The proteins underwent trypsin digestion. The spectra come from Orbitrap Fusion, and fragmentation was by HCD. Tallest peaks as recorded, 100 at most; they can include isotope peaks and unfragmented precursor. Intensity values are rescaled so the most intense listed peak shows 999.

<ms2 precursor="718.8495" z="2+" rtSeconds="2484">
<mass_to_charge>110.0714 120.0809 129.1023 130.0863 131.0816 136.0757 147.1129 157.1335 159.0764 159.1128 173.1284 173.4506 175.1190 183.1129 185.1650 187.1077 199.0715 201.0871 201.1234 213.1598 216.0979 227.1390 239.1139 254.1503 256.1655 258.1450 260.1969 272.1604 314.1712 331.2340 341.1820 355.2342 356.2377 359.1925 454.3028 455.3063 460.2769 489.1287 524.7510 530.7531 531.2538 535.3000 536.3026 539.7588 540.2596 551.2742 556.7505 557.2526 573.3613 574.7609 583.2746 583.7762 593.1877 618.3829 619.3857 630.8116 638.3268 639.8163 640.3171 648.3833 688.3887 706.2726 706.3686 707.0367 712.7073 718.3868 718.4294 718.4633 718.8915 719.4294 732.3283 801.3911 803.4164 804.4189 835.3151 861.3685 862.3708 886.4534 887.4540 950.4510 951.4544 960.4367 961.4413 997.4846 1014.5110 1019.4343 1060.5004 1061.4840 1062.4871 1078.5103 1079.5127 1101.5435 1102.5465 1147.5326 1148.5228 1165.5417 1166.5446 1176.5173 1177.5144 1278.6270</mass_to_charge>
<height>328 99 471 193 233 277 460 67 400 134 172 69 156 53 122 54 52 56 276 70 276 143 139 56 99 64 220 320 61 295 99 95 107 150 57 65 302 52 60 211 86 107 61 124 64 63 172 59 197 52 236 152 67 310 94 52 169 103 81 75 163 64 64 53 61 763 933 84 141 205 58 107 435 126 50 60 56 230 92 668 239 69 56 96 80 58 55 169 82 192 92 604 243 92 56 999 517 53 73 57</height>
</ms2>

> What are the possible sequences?
SAISQM[Oxidation]DDIEALK
Match probability: 99%
Competing matches: none

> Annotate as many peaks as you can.
129.1023 y1-H2O, 130.0863 y1-NH3, 131.0816 a2, 147.1129 y1, 159.0764 b2, 173.1284 int IS-CO, 183.1129 int IS-H2O, 201.0871 int EA, 201.1234 int IS, 216.0979 int SQ, 254.1503 b3-H2O, 260.1969 y2, 272.1604 b3, 314.1712 int IEA, 331.2340 y3, 341.1820 b4-H2O, 359.1925 b4, 460.2769 y4, 530.7531 y9-H2O++, 531.2538 y9-H2O++ isotope, 539.7588 y9++, 540.2596 y9++ isotope, 551.2742 y10-CH4SO++, 573.3613 y5, 574.7609 y10-NH3++, 583.2746 y10++, 583.7762 y10++ isotope, 630.8116 y11-H2O++, 639.8163 y11++, 640.3171 y11++ isotope, 688.3887 y6, 803.4164 y7, 804.4189 y7 isotope, 886.4534 y8-CH4SO, 887.4540 y8-CH4SO isotope, 950.4510 y8, 951.4544 y8 isotope, 1014.5110 y9-CH4SO, 1060.5004 y9-H2O, 1061.4840 y9-NH3, 1062.4871 y9-NH3 isotope, 1078.5103 y9, 1079.5127 y9 isotope, 1101.5435 y10-CH4SO, 1102.5465 y10-CH4SO isotope, 1147.5326 y10-H2O, 1165.5417 y10, 1166.5446 y10 isotope, 1177.5144 b11, 1278.6270 y11

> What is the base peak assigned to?
Peak m/z 1165.5417 -> y10: the last 10 residues (SQMDDIEALK), charge 1+.

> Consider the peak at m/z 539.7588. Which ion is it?
m/z: 539.7588 | Ion: y9++ | Description: the last 9 residues (QMDDIEALK), charge 2+

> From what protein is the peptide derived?
Transcription termination factor Rho (rho, A0AA86AJW6, Sulfurospirillum multivorans), residues 438 to 450.